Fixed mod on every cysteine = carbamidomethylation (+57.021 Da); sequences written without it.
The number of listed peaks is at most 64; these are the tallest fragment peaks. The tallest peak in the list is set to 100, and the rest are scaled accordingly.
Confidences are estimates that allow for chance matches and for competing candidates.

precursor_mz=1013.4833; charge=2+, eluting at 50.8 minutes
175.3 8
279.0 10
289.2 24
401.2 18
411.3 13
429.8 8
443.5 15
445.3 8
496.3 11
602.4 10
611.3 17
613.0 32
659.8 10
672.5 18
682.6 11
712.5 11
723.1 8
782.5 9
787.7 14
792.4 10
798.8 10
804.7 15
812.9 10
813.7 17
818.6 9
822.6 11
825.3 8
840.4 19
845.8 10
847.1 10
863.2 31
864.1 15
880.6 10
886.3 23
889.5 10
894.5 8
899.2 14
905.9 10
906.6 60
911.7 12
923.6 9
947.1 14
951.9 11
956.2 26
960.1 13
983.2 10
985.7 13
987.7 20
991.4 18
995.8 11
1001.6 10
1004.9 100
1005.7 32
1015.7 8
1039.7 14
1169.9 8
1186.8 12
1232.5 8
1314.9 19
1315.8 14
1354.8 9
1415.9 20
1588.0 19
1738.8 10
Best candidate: DVSHGDTQAQAEDVEGVLR
Probability: 90%
Competing matches: -
Chemical formula: C82H132N26O34 | Monoisotopic mass: 2024.9399 Da | Error: +6.0 ppm | Intensity explained: 49% | Cleavages seen: 13 of 18 | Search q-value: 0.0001 | From protein: GTPase HflX (hflX, A0A2N9AQC5) | Organism: Methylorubrum extorquens
Peaks accounted for: y1 at 175.3; a4 at 411.3; b6 at 611.3; y6 at 672.5; b7 at 712.5; y7 at 787.7; b8-H2O at 822.6; b8 at 840.4; y16++ at 863.2; b9-NH3 at 894.5; y17++ at 906.6; b9 at 911.7; y18++ at 956.2; y9 at 987.7; prec-H2O++ at 1004.9; b10 at 1039.7; y11-NH3 at 1169.9; y11 at 1186.8; y12 at 1314.9; y12 iso1 at 1315.8; b13 at 1354.8; y13 at 1415.9; y15 at 1588.0; b17 at 1738.8

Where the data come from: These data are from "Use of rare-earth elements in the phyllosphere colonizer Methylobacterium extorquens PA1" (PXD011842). The sample comes from Methylorubrum extorquens PA1. Recorded for this sample: strain: PA1; material: bacterial cells. For digestion, trypsin was used. MS/MS on Orbitrap Fusion, fragmentation by HCD. MS2 resolution: low (0.5 m/z tolerance).